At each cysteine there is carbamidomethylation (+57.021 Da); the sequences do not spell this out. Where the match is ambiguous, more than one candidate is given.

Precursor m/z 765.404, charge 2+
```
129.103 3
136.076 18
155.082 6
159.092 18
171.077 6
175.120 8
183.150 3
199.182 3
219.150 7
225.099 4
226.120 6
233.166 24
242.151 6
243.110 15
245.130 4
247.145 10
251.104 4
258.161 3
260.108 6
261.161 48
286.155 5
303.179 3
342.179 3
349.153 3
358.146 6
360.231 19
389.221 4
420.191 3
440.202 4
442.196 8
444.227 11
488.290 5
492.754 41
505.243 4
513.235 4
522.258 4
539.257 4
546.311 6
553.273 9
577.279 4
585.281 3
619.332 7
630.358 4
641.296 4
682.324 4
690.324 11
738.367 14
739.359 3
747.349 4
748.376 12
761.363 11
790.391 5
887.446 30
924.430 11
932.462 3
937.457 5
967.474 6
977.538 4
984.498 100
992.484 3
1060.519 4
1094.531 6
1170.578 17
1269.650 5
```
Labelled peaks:
mz,ion
159.092,W immonium
175.120,y1
233.166,a2
260.108,int CV
261.161,b2
286.155,y2-NH3
303.179,y2
360.231,b3
444.227,y7^2
492.754,y8^2
546.311,b4
577.279,y9-NH3^2
630.358,y5
682.324,int PPCVEV
790.391,y6
887.446,y7
967.474,y8-NH3
984.498,y8
1170.578,y9
1269.650,y10
Interpretation: FLVWPPCVEVQR, near certain, 99%
PTMs: only the fixed ones; Share of listed intensity explained: 58%; Backbone bonds with an ion: 8 of 11; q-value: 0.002; Neutral mass: 1528.793 Da; Cleavage: one end was not made by the enzyme

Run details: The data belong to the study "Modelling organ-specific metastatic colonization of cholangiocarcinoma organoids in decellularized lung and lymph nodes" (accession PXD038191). Organism: Homo sapiens. Experimental condition: material: decellularized lung tissue. Digestion: trypsin. Instrument used: Orbitrap Fusion Lumos. Fragmentation used: HCD.